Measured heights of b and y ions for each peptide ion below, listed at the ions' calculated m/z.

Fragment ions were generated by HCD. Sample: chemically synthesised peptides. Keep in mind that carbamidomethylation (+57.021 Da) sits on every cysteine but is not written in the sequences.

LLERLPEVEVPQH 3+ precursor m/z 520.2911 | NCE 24
#1 mz[156.077] = 0.21 <y1>
#2 mz[191.098] = 0.08 <y3 2+>
#3 mz[227.175] = 0.29 <b2>
#4 mz[240.632] = 0.02 <y4 2+>
#5 mz[284.135] = 0.03 <y2>
#6 mz[305.153] = 0.02 <y5 2+>
#7 mz[313.205] = 0.03 <b5 2+>
#8 mz[354.687] = 0.06 <y6 2+>
#9 mz[361.732] = 0.05 <b6 2+>
#10 mz[381.188] = 0.79 <y3>
#11 mz[426.253] = 0.18 <b7 2+>
#12 mz[467.735] = 0.10 <y8 2+>
#13 mz[475.787] = 0.12 <b8 2+>
#14 mz[480.257] = 0.26 <y4>
#15 mz[512.319] = 0.04 <b4>
#16 mz[540.308] = 0.20 <b9 2+>
#17 mz[589.843] = 0.02 <b10 2+>
#18 mz[602.328] = 0.06 <y10 2+>
#19 mz[609.299] = 0.26 <y5>
#20 mz[666.849] = 1.00 <y11 2+>
#21 mz[708.367] = 0.11 <y6>
#22 mz[723.391] = 0.40 <y12 2+>
#23 mz[851.499] = 0.30 <b7>
#24 mz[934.463] = 0.01 <y8>
#25 mz[950.567] = 0.08 <b8>
#26 mz[1079.609] = 0.12 <b9>
#27 mz[1178.678] = 0.02 <b10>

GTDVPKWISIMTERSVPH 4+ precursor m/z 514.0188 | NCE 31
#1 mz[156.077] = 0.66 <y1>
#2 mz[159.076] = 0.22 <b2>
#3 mz[253.130] = 0.98 <y2>
#4 mz[274.103] = 0.22 <b3>
#5 mz[298.169] = 0.02 <y5 2+>
#6 mz[352.198] = 0.01 <y3>
#7 mz[362.690] = 0.01 <y6 2+>
#8 mz[373.172] = 0.07 <b4>
#9 mz[392.703] = 0.02 <b7 2+>
#10 mz[413.214] = 0.11 <y7 2+>
#11 mz[439.230] = 0.01 <y4>
#12 mz[478.735] = 0.47 <y8 2+>
#13 mz[492.761] = 0.01 <b9 2+>
#14 mz[528.617] = 0.13 <y13 3+>
#15 mz[535.277] = 0.24 <y9 2+>
#16 mz[560.968] = 1.00 <y14 3+>
#17 mz[578.793] = 0.81 <y10 2+>
#18 mz[593.991] = 0.16 <y15 3+>
#19 mz[595.331] = 0.06 <y5>
#20 mz[598.320] = 0.04 <b6>
#21 mz[632.333] = 0.41 <y16 3+>
#22 mz[633.333] = 0.07 <b17 3+>
#23 mz[635.335] = 0.25 <y11 2+>
#24 mz[665.347] = 0.04 <b12 2+>
#25 mz[724.374] = 0.04 <y6>
#26 mz[728.374] = 0.38 <y12 2+>
#27 mz[729.869] = 0.02 <b13 2+>
#28 mz[784.399] = 0.31 <b7>
#29 mz[792.422] = 0.09 <y13 2+>
#30 mz[825.421] = 0.13 <y7>
#31 mz[840.948] = 0.11 <y14 2+>
#32 mz[897.483] = 0.04 <b8>
#33 mz[956.462] = 0.15 <y8>
#34 mz[984.515] = 0.02 <b9>
#35 mz[1156.578] = 0.07 <y10>

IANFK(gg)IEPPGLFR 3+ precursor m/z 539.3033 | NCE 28
#1 mz[175.119] = 0.02 <y1>
#2 mz[185.128] = 0.12 <b2>
#3 mz[295.176] = 0.13 <y5 2+>
#4 mz[299.171] = 0.07 <b3>
#5 mz[322.187] = 0.03 <y2>
#6 mz[343.703] = 0.99 <y6 2+>
#7 mz[344.692] = 0.04 <b5 2+>
#8 mz[401.235] = 0.02 <b6 2+>
#9 mz[446.240] = 0.05 <b4>
#10 mz[465.756] = 0.03 <b7 2+>
#11 mz[492.293] = 0.08 <y4>
#12 mz[514.282] = 0.02 <b8 2+>
#13 mz[585.835] = 0.04 <y9 2+>
#14 mz[589.346] = 0.55 <y5>
#15 mz[659.369] = 0.05 <y10 2+>
#16 mz[686.398] = 1.00 <y6>
#17 mz[688.378] = 0.18 <b5>
#18 mz[716.391] = 0.05 <y11 2+>
#19 mz[751.909] = 0.05 <y12 2+>
#20 mz[801.462] = 0.11 <b6>
#21 mz[815.441] = 0.13 <y7>
#22 mz[928.525] = 0.07 <y8>
#23 mz[930.504] = 0.18 <b7>

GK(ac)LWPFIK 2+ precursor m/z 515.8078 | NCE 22
#1 mz[147.113] = 0.16 <y1>
#2 mz[228.134] = 0.77 <b2>
#3 mz[341.218] = 0.33 <b3>
#4 mz[407.265] = 0.16 <y3>
#5 mz[504.318] = 0.45 <y4>
#6 mz[527.298] = 0.09 <b4>
#7 mz[690.397] = 0.60 <y5>
#8 mz[803.481] = 1.00 <y6>
#9 mz[884.503] = 0.09 <b7>

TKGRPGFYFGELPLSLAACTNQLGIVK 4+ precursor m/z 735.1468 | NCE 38
#1 mz[147.113] = 0.35 <y1>
#2 mz[230.150] = 0.05 <b2>
#3 mz[246.181] = 0.33 <y2>
#4 mz[299.177] = 0.10 <b6 2+>
#5 mz[359.265] = 0.05 <y3>
#6 mz[414.208] = 0.02 <b11 3+>
#7 mz[416.287] = 0.38 <y4>
#8 mz[443.272] = 0.07 <b4>
#9 mz[454.243] = 0.05 <b8 2+>
#10 mz[516.779] = 0.02 <y9 2+>
#11 mz[527.777] = 0.08 <b9 2+>
#12 mz[529.371] = 0.23 <y5>
#13 mz[556.288] = 0.11 <b10 2+>
#14 mz[620.809] = 0.83 <b11 2+>
#15 mz[657.429] = 0.08 <y6>
#16 mz[677.351] = 1.00 <b12 2+>
#17 mz[725.878] = 0.14 <b13 2+>
#18 mz[744.415] = 0.07 <b7>
#19 mz[771.472] = 0.16 <y7>
#20 mz[782.420] = 0.09 <b14 2+>
#21 mz[825.936] = 0.11 <b15 2+>
#22 mz[872.520] = 0.28 <y8>
#23 mz[882.478] = 0.06 <b16 2+>
#24 mz[907.478] = 0.12 <b8>
#25 mz[1032.551] = 0.23 <y9>
#26 mz[1054.547] = 0.04 <b9>
#27 mz[1103.588] = 0.20 <y10>
#28 mz[1111.568] = 0.05 <b10>
#29 mz[1174.625] = 0.09 <y11>
#30 mz[1240.611] = 0.36 <b11>
#31 mz[1353.695] = 0.23 <b12>
#32 mz[1354.715] = 0.20 <y25 2+>

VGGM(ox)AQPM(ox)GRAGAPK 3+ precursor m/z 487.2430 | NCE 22
#1 mz[157.097] = 0.09 <b2>
#2 mz[214.119] = 0.05 <b3>
#3 mz[244.166] = 0.03 <y2>
#4 mz[361.154] = 0.07 <b4>
#5 mz[432.191] = 0.03 <b5>
#6 mz[450.740] = 0.38 <y9 2+>
#7 mz[514.769] = 0.11 <y10 2+>
#8 mz[550.287] = 0.35 <y11 2+>
#9 mz[560.250] = 0.08 <b6>
#10 mz[608.782] = 0.07 <b13 2+>
#11 mz[623.805] = 0.09 <y12 2+>
#12 mz[652.316] = 0.35 <y13 2+>
#13 mz[657.302] = 0.01 <b7>
#14 mz[680.827] = 1.00 <y14 2+>
#15 mz[900.472] = 0.02 <y9>

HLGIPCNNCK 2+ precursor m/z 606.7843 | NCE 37
#1 mz[147.113] = 0.06 <y1>
#2 mz[251.150] = 0.74 <b2>
#3 mz[307.143] = 0.15 <y2>
#4 mz[308.172] = 0.33 <b3>
#5 mz[396.660] = 0.02 <y6 2+>
#6 mz[421.186] = 0.11 <y3>
#7 mz[421.256] = 0.27 <b4>
#8 mz[535.229] = 0.15 <y4>
#9 mz[678.339] = 0.02 <b6>
#10 mz[695.260] = 0.10 <y5>
#11 mz[792.313] = 1.00 <y6>
#12 mz[905.397] = 0.04 <y7>
#13 mz[962.418] = 0.15 <y8>
#14 mz[1075.502] = 0.06 <y9>

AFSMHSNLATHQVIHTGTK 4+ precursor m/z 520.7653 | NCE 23
#1 mz[219.113] = 0.09 <b2>
#2 mz[306.145] = 0.01 <b3>
#3 mz[406.230] = 0.02 <y4>
#4 mz[510.783] = 0.04 <y9 2+>
#5 mz[543.289] = 0.03 <y5>
#6 mz[548.625] = 0.13 <y15 3+>
#7 mz[561.307] = 0.06 <y10 2+>
#8 mz[592.305] = 0.06 <y16 3+>
#9 mz[596.825] = 0.05 <y11 2+>
#10 mz[621.316] = 1.00 <y17 3+>
#11 mz[645.316] = 0.01 <b18 3+>
#12 mz[656.373] = 0.02 <y6>
#13 mz[670.339] = 0.24 <y18 3+>
#14 mz[710.389] = 0.01 <y13 2+>
#15 mz[753.905] = 0.04 <y14 2+>
#16 mz[755.441] = 0.02 <y7>
#17 mz[822.434] = 0.02 <y15 2+>

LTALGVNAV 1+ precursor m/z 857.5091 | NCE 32
#1 mz[189.123] = 0.14 <y2>
#2 mz[215.139] = 0.41 <b2>
#3 mz[286.176] = 1.00 <b3>
#4 mz[303.166] = 0.65 <y3>
#5 mz[402.235] = 0.14 <y4>
#6 mz[456.282] = 0.97 <b5>
#7 mz[459.256] = 0.14 <y5>
#8 mz[555.350] = 0.68 <b6>
#9 mz[572.340] = 0.35 <y6>
#10 mz[643.377] = 0.14 <y7>
#11 mz[669.393] = 0.30 <b7>
#12 mz[740.430] = 0.62 <b8>

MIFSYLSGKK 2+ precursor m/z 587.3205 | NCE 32
#1 mz[147.113] = 0.05 <y1>
#2 mz[245.132] = 0.33 <b2>
#3 mz[275.208] = 0.03 <y2>
#4 mz[332.229] = 0.05 <y3>
#5 mz[392.200] = 0.03 <b3>
#6 mz[419.261] = 0.13 <y4>
#7 mz[465.258] = 0.14 <y8 2+>
#8 mz[479.232] = 0.01 <b4>
#9 mz[521.800] = 0.06 <y9 2+>
#10 mz[532.345] = 0.08 <y5>
#11 mz[695.409] = 0.14 <y6>
#12 mz[782.441] = 0.33 <y7>
#13 mz[929.509] = 1.00 <y8>
#14 mz[1042.593] = 0.10 <y9>

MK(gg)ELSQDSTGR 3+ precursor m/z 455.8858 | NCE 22
#1 mz[175.119] = 0.04 <y1>
#2 mz[210.614] = 0.03 <y4 2+>
#3 mz[232.140] = 0.11 <y2>
#4 mz[268.127] = 0.02 <y5 2+>
#5 mz[308.660] = 0.03 <b4 2+>
#6 mz[332.156] = 0.07 <y6 2+>
#7 mz[333.188] = 0.21 <y3>
#8 mz[352.176] = 0.13 <b5 2+>
#9 mz[374.186] = 0.06 <b2>
#10 mz[375.672] = 0.06 <y7 2+>
#11 mz[416.205] = 0.08 <b6 2+>
#12 mz[420.220] = 0.57 <y4>
#13 mz[432.215] = 0.02 <y8 2+>
#14 mz[473.719] = 0.14 <b7 2+>
#15 mz[496.736] = 0.02 <y9 2+>
#16 mz[503.228] = 0.08 <b3>
#17 mz[517.235] = 0.11 <b8 2+>
#18 mz[535.247] = 1.00 <y5>
#19 mz[616.312] = 0.30 <b4>
#20 mz[617.805] = 0.14 <y10 2+>
#21 mz[703.344] = 0.20 <b5>
#22 mz[750.338] = 0.04 <y7>
#23 mz[831.403] = 0.05 <b6>
#24 mz[946.430] = 0.02 <b7>

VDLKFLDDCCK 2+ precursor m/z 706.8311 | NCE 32
#1 mz[147.113] = 0.07 <y1>
#2 mz[215.103] = 0.19 <b2>
#3 mz[307.143] = 0.18 <y2>
#4 mz[328.187] = 0.07 <b3>
#5 mz[456.282] = 0.05 <b4>
#6 mz[467.174] = 0.28 <y3>
#7 mz[543.241] = 0.29 <y8 2+>
#8 mz[582.201] = 0.27 <y4>
#9 mz[599.783] = 0.31 <y9 2+>
#10 mz[603.350] = 0.15 <b5>
#11 mz[657.297] = 0.11 <y10 2+>
#12 mz[697.228] = 0.32 <y5>
#13 mz[716.434] = 0.05 <b6>
#14 mz[810.312] = 0.46 <y6>
#15 mz[831.461] = 0.04 <b7>
#16 mz[946.488] = 0.03 <b8>
#17 mz[957.380] = 1.00 <y7>
#18 mz[1085.475] = 0.18 <y8>
#19 mz[1106.519] = 0.01 <b9>
#20 mz[1198.559] = 0.04 <y9>
#21 mz[1313.586] = 0.02 <y10>

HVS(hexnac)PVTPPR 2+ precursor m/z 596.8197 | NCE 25
#1 mz[237.135] = 1.00 <b2>
#2 mz[333.700] = 0.02 <y6 2+>
#3 mz[369.224] = 0.07 <y3>
#4 mz[470.272] = 0.01 <y4>
#5 mz[527.246] = 0.06 <b3>
#6 mz[666.393] = 0.37 <y6>
#7 mz[956.505] = 0.42 <y7>
#8 mz[1055.573] = 0.05 <y8>